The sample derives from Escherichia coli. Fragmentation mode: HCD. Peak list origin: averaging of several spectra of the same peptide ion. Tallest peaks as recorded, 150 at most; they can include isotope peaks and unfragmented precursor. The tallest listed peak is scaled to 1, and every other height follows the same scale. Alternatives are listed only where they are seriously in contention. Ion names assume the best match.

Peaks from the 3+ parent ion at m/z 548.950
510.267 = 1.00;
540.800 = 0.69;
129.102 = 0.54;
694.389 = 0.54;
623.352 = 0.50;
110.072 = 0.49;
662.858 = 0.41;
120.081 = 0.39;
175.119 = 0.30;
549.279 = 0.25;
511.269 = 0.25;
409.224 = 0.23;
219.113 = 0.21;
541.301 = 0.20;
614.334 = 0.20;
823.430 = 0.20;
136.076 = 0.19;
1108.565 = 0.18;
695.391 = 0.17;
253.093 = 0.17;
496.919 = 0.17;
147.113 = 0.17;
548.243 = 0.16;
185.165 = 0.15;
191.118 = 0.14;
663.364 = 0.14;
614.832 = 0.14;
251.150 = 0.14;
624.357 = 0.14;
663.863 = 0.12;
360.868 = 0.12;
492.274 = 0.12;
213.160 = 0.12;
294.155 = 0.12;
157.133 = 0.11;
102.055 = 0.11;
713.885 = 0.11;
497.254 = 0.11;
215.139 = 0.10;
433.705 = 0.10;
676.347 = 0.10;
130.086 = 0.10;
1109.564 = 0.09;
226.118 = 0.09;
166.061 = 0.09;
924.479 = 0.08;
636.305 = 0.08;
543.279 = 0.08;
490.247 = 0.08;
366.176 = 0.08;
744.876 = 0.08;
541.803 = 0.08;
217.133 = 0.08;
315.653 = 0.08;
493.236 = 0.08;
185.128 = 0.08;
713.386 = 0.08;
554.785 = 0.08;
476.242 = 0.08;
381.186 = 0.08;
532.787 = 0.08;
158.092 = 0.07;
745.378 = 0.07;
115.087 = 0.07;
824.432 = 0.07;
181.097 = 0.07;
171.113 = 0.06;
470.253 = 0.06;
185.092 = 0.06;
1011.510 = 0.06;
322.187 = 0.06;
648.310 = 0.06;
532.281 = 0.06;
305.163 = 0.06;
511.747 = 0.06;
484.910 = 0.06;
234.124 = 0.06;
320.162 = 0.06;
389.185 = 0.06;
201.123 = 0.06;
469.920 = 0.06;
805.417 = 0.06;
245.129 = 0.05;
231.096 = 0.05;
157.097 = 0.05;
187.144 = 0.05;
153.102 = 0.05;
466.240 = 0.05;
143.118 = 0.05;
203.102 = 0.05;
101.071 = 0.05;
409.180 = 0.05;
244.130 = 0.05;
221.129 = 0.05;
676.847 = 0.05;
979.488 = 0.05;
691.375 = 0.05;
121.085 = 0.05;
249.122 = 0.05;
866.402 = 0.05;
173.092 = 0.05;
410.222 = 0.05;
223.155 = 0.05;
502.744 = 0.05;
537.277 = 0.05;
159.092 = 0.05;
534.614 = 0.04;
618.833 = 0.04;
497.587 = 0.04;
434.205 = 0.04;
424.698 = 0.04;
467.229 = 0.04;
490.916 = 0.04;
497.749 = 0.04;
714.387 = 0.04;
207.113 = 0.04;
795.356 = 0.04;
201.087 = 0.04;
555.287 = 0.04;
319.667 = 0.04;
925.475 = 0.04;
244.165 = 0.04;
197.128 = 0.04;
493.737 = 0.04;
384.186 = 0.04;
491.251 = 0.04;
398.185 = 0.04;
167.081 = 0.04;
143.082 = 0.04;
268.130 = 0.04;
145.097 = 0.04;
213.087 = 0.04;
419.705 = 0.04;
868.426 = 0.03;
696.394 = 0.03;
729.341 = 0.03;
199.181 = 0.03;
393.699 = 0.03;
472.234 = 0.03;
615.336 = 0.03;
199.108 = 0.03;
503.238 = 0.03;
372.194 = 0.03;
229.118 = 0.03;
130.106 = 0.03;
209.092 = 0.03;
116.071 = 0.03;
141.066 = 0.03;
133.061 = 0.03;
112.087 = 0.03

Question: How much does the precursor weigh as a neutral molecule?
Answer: 1643.828 Da, i.e. (m/z − 1.00728) × 3.

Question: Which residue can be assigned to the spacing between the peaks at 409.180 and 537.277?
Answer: It works out to 128.097, which fits lysine (K) (residue mass 128.095).

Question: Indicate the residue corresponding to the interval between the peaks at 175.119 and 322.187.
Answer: Measured gap 147.068 versus residue mass 147.068: a match to phenylalanine (F).

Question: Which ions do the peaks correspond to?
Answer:
  175.119 y1+
  322.187 y2+
  409.224 y3+
  510.267 y4+
  623.352 y5+
  694.389 y6+
  823.430 y7+
  924.479 y8+
  1011.510 y9+
  1108.565 y10+
  554.785 y10++
  676.347 y12++
  744.876 y13++
  496.919 y13+++
  157.097 b1+
  294.155 b2+
  409.180 b3+
  537.277 b4+
  511.747 b9++
  158.092 y1-NH3+
  305.163 y2-NH3+
  493.236 y4-NH3+
  805.417 y7-H2O+
  497.749 y9-NH3++
  467.229 b8-H2O++
  502.744 b9-H2O++
  503.238 b9-NH3++
  129.102 a1+
  381.186 a3+
  543.279 p-NH3+++
  157.133 int AI-CO
  167.081 int PS-H2O
  173.092 int EA-CO
  185.092 int PS
  185.128 int AI
  187.144 int IT-CO
  197.128 int IT-H2O
  201.087 int EA
  203.102 int TE-CO
  213.087 int TE-H2O
  215.139 int IT
  231.096 int TE
  244.130 int DK
  253.093 int HD
  102.055 immonium E
  110.072 immonium H
  112.087 immonium R-NH3
  120.081 immonium F
  121.085 immonium F 13C
  130.106 a1+ 13C
  410.222 y3+ 13C
  497.254 y13+++ 13C
  497.587 y13+++ 13C2
  511.269 y4+ 13C
  555.287 y10++ 13C
  624.357 y5+ 13C
  676.847 y12++ 13C
  695.391 y6+ 13C
  696.394 y6+ 13C2
  745.378 y13++ 13C
  824.432 y7+ 13C
  925.475 y8+ 13C
  1109.564 y10+ 13C

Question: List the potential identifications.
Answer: {"[Carbamyl]-IHDKPSTEAITSFR": "98%"}